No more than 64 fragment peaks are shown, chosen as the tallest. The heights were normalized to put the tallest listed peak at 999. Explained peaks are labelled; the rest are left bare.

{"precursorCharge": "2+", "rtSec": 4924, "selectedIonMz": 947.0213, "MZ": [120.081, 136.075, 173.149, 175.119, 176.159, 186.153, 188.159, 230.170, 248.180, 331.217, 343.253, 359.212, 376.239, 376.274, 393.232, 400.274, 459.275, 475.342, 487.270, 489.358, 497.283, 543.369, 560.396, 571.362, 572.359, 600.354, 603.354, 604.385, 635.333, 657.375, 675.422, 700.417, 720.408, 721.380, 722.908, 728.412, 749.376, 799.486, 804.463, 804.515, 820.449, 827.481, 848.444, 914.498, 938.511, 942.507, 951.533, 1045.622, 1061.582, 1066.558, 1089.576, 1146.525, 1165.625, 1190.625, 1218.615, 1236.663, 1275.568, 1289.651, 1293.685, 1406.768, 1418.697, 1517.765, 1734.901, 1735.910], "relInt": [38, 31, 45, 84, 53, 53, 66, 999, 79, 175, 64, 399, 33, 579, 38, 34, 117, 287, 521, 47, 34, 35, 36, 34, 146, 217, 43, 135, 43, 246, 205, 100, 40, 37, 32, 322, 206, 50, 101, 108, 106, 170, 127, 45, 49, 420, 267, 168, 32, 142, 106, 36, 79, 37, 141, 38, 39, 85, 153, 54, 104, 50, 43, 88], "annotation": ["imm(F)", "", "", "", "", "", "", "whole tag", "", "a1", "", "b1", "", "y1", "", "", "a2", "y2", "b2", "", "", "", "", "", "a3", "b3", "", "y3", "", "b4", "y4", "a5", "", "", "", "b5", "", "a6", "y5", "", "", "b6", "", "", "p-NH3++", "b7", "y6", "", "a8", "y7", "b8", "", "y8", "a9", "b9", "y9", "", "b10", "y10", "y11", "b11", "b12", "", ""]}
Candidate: (tmt)-EQLGAVDFEAEVK(tmt) (0.99)
Modifications: a TMT 6/10/11-plex tag on the N-terminus and a TMT 6/10/11-plex tag on K13
Calculated monoisotopic mass: 1892.0297 Da
Precursor error: -0.9 ppm
Cleavages seen: 12 of 12
Organism: Drosophila melanogaster
Measured neutral mass: 1892.028 Da

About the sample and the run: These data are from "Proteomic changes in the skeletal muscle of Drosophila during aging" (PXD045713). Origin (species): Drosophila melanogaster. Sample conditions: run type: fraction series; strain: w1118; material: thorax (skeletal muscle), male; mixed conditions: age 1 week and 8 weeks; fraction: 5. The proteins had been digested by trypsin. Recorded with HCD fragmentation (instrument: Orbitrap Fusion).